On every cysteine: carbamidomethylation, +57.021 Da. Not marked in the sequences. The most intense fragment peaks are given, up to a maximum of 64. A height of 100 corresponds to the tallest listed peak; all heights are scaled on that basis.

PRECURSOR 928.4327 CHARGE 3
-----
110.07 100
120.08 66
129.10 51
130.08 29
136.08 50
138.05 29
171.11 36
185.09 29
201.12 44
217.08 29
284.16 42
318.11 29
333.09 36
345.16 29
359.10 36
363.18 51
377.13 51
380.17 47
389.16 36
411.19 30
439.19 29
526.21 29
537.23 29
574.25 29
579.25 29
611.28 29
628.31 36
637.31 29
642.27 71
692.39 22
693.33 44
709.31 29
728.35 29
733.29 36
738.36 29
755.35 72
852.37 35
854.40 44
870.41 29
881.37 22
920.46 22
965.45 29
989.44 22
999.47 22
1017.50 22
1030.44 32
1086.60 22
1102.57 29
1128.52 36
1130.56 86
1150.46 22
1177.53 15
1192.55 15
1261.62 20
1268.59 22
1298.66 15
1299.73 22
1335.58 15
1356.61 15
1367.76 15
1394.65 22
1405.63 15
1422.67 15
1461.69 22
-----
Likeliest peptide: FAGNHDLVYLHCEVYLCDTLSEK
Estimated confidence: high
Also possible: none found
Modified residues: only the fixed ones | Elemental formula: C123H183N31O39S2 | Matched intensity: 40% | Bonds covered: 9 of 22 | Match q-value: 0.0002 | Protein: Uromodulin (UMOD, A0A5F9CJT7) | Organism: Oryctolagus cuniculus | Precursor neutral mass: 2782.276 Da | Order taken from the database: F1-D6, H11-V14, C17-L20, S21-K23
Fragment ions:
- y3, 363.18
- y7, 852.37
- y8, 965.45
- y9, 1128.52
- b6, 642.27
- b7, 755.35
- b8, 854.40
- b9, 1017.50
- b10, 1130.56
- y1-H2O, 129.10
- b9-H2O, 999.47
- a10, 1102.57
- internal AGNH, 380.17
- internal HCEV, 526.21
- H immonium, 110.07
- F immonium, 120.08
- Y immonium, 136.08

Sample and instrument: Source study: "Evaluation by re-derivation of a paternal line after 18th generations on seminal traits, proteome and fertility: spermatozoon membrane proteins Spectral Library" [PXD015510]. Source organism: Oryctolagus cuniculus cuniculus. Conditions of this sample: strain: paternal line R; material: spermatozoa. Protein cleavage by trypsin. The instrument in this experiment was TripleTOF 5600.